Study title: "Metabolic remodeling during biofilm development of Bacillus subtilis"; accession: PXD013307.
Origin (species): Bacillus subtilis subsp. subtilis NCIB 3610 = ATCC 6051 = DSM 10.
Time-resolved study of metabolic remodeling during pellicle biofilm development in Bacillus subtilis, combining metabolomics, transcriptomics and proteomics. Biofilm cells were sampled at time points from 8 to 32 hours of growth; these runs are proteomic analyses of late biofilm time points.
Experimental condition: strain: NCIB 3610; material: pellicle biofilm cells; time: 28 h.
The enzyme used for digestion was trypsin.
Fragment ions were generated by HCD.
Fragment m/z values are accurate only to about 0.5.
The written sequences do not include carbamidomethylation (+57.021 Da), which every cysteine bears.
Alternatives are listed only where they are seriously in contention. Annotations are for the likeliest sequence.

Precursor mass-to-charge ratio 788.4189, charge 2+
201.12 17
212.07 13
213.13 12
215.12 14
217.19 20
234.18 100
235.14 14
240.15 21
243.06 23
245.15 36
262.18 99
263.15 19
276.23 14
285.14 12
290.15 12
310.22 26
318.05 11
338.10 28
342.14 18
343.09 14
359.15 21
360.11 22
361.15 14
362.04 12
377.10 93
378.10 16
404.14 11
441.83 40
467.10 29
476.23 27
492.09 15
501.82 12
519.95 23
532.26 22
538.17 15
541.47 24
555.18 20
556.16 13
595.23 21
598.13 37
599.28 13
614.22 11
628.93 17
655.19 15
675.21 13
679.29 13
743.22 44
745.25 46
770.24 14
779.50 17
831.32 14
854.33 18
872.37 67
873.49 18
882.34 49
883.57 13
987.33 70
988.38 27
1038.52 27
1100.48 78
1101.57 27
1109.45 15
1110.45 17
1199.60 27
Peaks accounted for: 234.18 y2+, 532.26 y5+, 679.29 y6+, 655.19 b5+, 217.19 y2-NH3+, 538.17 b4-H2O+, 201.12 a2+, 779.50 precursor-H2O++
First choice: DIEK(but)VIEFPNSSK [low]